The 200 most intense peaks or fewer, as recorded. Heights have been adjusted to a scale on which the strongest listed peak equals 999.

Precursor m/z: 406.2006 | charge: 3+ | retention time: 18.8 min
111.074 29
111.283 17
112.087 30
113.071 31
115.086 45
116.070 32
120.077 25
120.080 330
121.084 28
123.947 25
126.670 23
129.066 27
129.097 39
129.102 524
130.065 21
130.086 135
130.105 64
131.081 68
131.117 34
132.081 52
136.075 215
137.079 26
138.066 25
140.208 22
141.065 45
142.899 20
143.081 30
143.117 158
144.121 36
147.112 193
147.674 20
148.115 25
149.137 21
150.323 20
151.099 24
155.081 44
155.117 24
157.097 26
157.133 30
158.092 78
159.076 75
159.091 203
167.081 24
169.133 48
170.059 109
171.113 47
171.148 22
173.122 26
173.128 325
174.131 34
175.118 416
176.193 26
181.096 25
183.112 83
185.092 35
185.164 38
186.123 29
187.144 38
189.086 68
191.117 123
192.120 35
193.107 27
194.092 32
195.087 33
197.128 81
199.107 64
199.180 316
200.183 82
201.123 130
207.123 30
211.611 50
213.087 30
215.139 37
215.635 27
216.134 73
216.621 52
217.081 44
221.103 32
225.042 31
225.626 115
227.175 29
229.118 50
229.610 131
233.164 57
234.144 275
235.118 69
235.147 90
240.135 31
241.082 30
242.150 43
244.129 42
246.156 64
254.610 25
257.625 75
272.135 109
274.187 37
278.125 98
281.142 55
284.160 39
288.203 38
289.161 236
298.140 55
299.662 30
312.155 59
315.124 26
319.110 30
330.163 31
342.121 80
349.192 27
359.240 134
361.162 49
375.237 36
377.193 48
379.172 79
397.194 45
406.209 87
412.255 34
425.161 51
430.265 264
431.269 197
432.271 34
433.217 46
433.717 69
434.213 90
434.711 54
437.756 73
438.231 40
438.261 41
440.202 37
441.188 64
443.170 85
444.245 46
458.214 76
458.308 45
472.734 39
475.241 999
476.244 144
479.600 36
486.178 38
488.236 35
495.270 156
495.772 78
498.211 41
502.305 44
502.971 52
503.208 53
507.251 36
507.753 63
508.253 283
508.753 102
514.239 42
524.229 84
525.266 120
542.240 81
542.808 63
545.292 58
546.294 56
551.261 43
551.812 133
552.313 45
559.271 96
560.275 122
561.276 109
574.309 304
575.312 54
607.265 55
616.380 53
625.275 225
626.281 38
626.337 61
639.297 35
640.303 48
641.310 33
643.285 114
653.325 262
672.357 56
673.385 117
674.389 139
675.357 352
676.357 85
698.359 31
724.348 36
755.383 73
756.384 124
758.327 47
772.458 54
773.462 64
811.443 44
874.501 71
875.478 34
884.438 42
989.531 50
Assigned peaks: y(1) +R = 175.118 | y(2) +N = 289.161 | y(3) +W = 475.241 | y(4) +V = 574.309 | y(5) +T = 675.357 | y(7) +TV = 875.478 | b(3) +M[+15.9949]GH = 342.121 | b(4) +T = 443.170 | b(5) +V = 542.240 | b(6) +T = 643.285 | y(1)-17 = 158.092 | y(2)-17 = 272.135 | y(3)-17 = 458.214 | y(3)-17^2 = 229.610 | b(2)-64 = 141.065 | b(3)-64 = 278.125 | b(4)-64 = 379.172 | b(4)-18 = 425.161 | b(5)-18 = 524.229 | b(6)-18 = 625.275 | b(7)-18 = 724.348 | immonium R-17 = 112.087 | immonium W = 159.091 | y(3) 13C = 476.244 | y(4) 13C = 575.312 | b(6)-18 13C = 626.281 | y(5) 13C = 676.357
Candidates, best first:
  M[+15.9949]GHTVTVWNR 99%
Modified residues: oxidation on M1 | Formula: C52H81N17O15S | Theoretical neutral mass: 1215.5819 Da | Precursor error: -1.6 ppm | Bond coverage: 7 of 9 | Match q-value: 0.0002 | Source protein: Cytokine-like nuclear factor N-PAC (GLYR1, Q49A26) | Residues: 289-298 | Measured neutral mass: 1215.580 Da | Stretches of unproven order: M1-H3
Likely also present: LIDTVKDPVSK (3+), giving y(1) = 147.112 | b(2) = 227.175 | y(2) = 234.144 | y(4) = 430.265 | y(5) = 545.292 | y(6) = 673.385 | y(7) = 772.458

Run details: Sample origin: Homo sapiens. Recorded for this sample: strain: JVM2; material: nuclear protein extract; genotype: BioID2-SOX11 fusion; treatment: doxycycline 0.1 ug/mL and biotin 50 uM; time: 24 h; extract: streptavidin pull-down of biotinylated proteins. Digestion of the proteins employed trypsin. Instrument = Orbitrap Fusion Lumos; fragmentation = HCD.